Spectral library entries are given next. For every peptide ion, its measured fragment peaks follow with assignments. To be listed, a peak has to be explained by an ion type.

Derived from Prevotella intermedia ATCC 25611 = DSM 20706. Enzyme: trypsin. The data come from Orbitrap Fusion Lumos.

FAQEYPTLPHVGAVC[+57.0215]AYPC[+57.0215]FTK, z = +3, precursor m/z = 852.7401
```text
110.07|0.11 [immonium H]
120.08|0.59 [immonium F]
129.10|0.14 [y1-H2O+]
136.08|0.34 [immonium Y]
147.11|0.10 [y1+]
171.11|0.06 [internal AV]
181.10|0.17 [internal PT-H2O]
191.12|0.30 [a2+]
199.11|0.10 [internal PT]
200.10|0.17 [internal AQ]
207.12|0.08 [internal PH-CO]
219.11|0.25 [b2+]
230.11|0.10 [internal QE-CO]
235.12|0.47 [internal PH]
240.10|0.09 [internal QE-H2O]
248.16|0.10 [y2+]
258.09|0.14 [internal PC[+57.0215]]
258.11|0.29 [internal QE]
293.11|0.08 [internal EY]
329.15|0.15 [internal AQE]
334.19|0.13 [internal PHV]
347.17|0.28 [b3+]
395.23|0.12 [y3+]
403.16|0.06 [internal QEY-H2O]
405.16|0.11 [internal PC[+57.0215]F]
421.17|0.10 [internal QEY]
462.25|0.07 [internal PHVGA]
476.21|0.15 [b4+]
506.21|0.08 [internal PC[+57.0215]FT]
546.30|0.10 [internal PTLPH]
555.26|0.10 [y4+]
561.31|0.12 [internal PHVGAV]
634.30|0.06 [y5-H2O+]
645.37|0.09 [internal PTLPHV]
652.31|1.00 [y5+]
755.35|0.13 [y13++]
803.88|0.35 [y14++]
815.38|0.18 [y6+]
886.42|0.09 [y7+]
959.47|0.30 [y17++]
1041.00|0.09 [y18++]
1046.44|0.21 [y8+]
1145.51|0.09 [y9+]
1216.55|0.08 [y10+]
1273.57|0.51 [y11+]
1372.64|0.20 [y12+]
1509.70|0.09 [y13+]
1606.75|0.27 [y14+]
```
Match confidence: high, 99%

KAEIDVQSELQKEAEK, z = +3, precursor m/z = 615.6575
```text
129.10|1.00 [y1-H2O+]
130.09|0.22 [y1-NH3+]
147.11|0.39 [y1+]
200.14|0.09 [b2+]
201.09|0.16 [internal AE]
201.12|0.15 [internal ID-CO]
217.08|0.10 [internal SE]
229.12|0.11 [internal ID]
258.14|0.10 [y2-H2O+]
276.15|0.10 [y2+]
329.18|0.11 [b3+]
347.19|0.20 [y3+]
423.24|0.10 [y7++]
429.20|0.09 [internal AEID]
442.26|0.10 [b4+]
458.22|0.15 [y4-H2O+]
476.23|0.15 [y4+]
531.28|0.12 [y9++]
540.27|0.11 [b5-NH3+]
557.29|0.47 [b5+]
586.80|0.11 [y10-NH3++]
595.31|0.14 [y10++]
604.33|0.30 [y5+]
609.98|0.32 [precursor-NH3+++]
644.84|0.13 [y11++]
645.34|0.13 [y11++ 13C]
656.36|0.38 [b6+]
702.35|0.16 [y12++]
715.36|0.19 [y6-NH3+]
732.39|0.31 [y6+]
750.38|0.10 [y13-NH3++]
758.90|0.14 [y13++]
759.39|0.18 [y13++ 13C]
784.42|0.16 [b7+]
823.42|0.20 [y14++]
823.92|0.23 [y14++ 13C]
845.47|0.31 [y7+]
850.43|0.11 [y15-NH3++]
858.94|0.34 [y15++]
859.44|0.39 [y15++ 13C]
974.51|0.21 [y8+]
1000.49|0.20 [b9+]
1061.55|0.57 [y9+]
1172.58|0.11 [y10-NH3+]
1189.60|0.13 [y10+]
```
Match confidence: high, 99%

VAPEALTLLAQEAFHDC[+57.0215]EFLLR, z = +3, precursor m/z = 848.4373
```text
120.08|0.09 [immonium F]
143.12|0.15 [a2+]
171.11|0.17 [b2+]
175.12|0.15 [y1+]
199.11|0.37 [internal PE-CO]
200.10|0.08 [internal AQ]
215.14|0.16 [internal LT]
227.10|0.65 [internal PE]
286.18|0.11 [internal ALT]
288.20|0.17 [y2+]
298.14|1.00 [internal APE]
314.17|0.09 [internal EAL]
411.22|0.23 [internal PEAL]
548.36|0.09 [y4+]
654.31|0.14 [y10++]
774.36|0.11 [y12-NH3++]
818.38|0.30 [y13++]
818.89|0.37 [y13++ 13C]
837.43|0.30 [y6+]
874.93|0.17 [y14++]
875.43|0.29 [y14++ 13C]
931.47|0.23 [y15++]
952.46|0.44 [y7+]
981.99|0.29 [y16++]
1074.05|0.26 [y18++]
1089.52|0.46 [y8+]
1236.59|0.36 [y9+]
1307.62|0.31 [y10+]
1436.67|0.22 [y11+]
1564.72|0.25 [y12+]
1635.76|0.29 [y13+]
```
Match confidence: high, 99%

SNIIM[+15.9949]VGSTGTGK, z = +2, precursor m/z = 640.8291
```text
129.10|0.22 [y1-H2O+]
130.09|0.07 [y1-NH3+]
147.11|0.18 [y1+]
174.09|0.04 [a2+]
185.06|0.06 [b2-NH3+]
199.18|0.06 [internal II-CO]
200.14|0.08 [internal NI-CO]
202.08|1.00 [b2+]
204.13|0.07 [y2+]
219.12|0.04 [internal M[+15.9949]V-CO]
227.18|0.04 [internal II]
228.13|0.07 [internal NI]
247.11|0.04 [internal M[+15.9949]V]
261.13|0.07 [internal IM[+15.9949]]
287.17|0.09 [a3+]
305.18|0.05 [y3+]
315.17|0.43 [b3+]
362.20|0.08 [y4+]
428.25|0.05 [b4+]
463.25|0.08 [y5+]
483.75|0.03 [y10++]
550.28|0.08 [y6+]
575.28|0.04 [b5+]
607.30|0.35 [y7+]
706.37|0.31 [y8+]
789.41|0.20 [y9-CH4SO+]
853.41|0.32 [y9+]
902.49|0.19 [y10-CH4SO+]
966.49|0.23 [y10+]
1079.58|0.04 [y11+]
```
Match confidence: high, 99%

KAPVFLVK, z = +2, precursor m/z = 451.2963
```text
84.08|0.51 [immonium K-NH3]
86.10|0.19 [immonium L/I]
101.11|0.05 [a1+]
120.08|0.05 [immonium F]
129.10|1.00 [y1-H2O+]
130.09|0.16 [y1-NH3+]
147.11|0.21 [y1+]
182.13|0.04 [b2-H2O+]
183.11|0.10 [b2-NH3+]
200.14|0.09 [b2+]
228.17|0.02 [y2-H2O+]
246.18|0.05 [y2+]
344.20|0.24 [internal PVF]
351.73|0.13 [y6++]
359.27|0.05 [y3+]
360.23|0.04 [internal VFL]
415.23|0.02 [internal APVF]
442.79|0.02 [precursor-NH3++]
457.28|0.28 [internal PVFL]
506.33|0.15 [y4+]
526.30|0.02 [b5-NH3+]
543.33|0.03 [b5+]
556.35|0.11 [internal PVFLV]
605.40|0.06 [y5+]
639.39|0.02 [b6-NH3+]
656.41|0.03 [b6+]
702.46|0.36 [y6+]
773.49|0.15 [y7+]
```
Match confidence: high, 99%